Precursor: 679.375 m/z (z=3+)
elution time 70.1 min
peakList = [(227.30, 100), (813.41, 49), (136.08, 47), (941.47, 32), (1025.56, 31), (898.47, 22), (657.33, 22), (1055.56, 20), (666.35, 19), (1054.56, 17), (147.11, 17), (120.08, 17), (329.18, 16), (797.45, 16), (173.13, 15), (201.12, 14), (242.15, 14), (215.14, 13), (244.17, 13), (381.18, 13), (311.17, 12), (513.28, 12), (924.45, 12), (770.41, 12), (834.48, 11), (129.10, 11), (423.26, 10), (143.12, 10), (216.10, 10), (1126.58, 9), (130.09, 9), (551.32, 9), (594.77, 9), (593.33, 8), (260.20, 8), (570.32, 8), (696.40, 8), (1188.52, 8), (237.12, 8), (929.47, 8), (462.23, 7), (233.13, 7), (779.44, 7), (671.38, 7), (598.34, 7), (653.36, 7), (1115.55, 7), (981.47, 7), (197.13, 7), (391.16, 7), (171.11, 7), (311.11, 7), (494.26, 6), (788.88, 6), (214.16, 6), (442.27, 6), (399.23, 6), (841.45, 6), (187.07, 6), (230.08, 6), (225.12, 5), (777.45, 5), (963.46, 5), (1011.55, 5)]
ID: SIRLPETIDLGALYLSM(+15.99)K (prob. 0.99)
PTMs: oxidation on M17
Matched intensity: 39%
Bonds covered: 12 of 17
Organism: Homo sapiens
Neutral mass: 2035.103 Da
What each peak is: 147.11 [y1] | 381.18 [y3] | 494.26 [y4] | 657.33 [y5] | 770.41 [y6] | 841.45 [y7] | 898.47 [y8] | 1011.55 [y9] | 1126.58 [y10] | 201.12 [b2] | 696.40 [b6] | 797.45 [b7] | 399.23 [b7^2+] | 1025.56 [b9] | 513.28 [b9^2+] | 598.34 [b11^2+] | 129.10 [y1-H2O] | 130.09 [y1-NH3] | 593.33 [y5-CH4SO] | 777.45 [y7-CH4SO] | 834.48 [y8-CH4SO] | 779.44 [b7-H2O] | 173.13 [a2] | 242.15 [internal LGA] | 136.08 [imm Y]
Likely also present: LSQLQTYM(+15.99)IQFDQYIK/3 at m/z 679.01, with 260.20 [y2] | 329.18 [b3] | 423.26 [y3] | 442.27 [b4] | 551.32 [y4] | 570.32 [b5] | 666.35 [y5] | 671.38 [b6] | 813.41 [y6] | 941.47 [y7] | 981.47 [b8] | 1054.56 [y8]

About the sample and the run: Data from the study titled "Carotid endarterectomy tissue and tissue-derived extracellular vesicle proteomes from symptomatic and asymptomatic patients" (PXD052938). Biological source: Homo sapiens. The enzyme used for digestion was trypsin. Peptides were fragmented with HCD and the spectra were recorded on Orbitrap Exploris 480.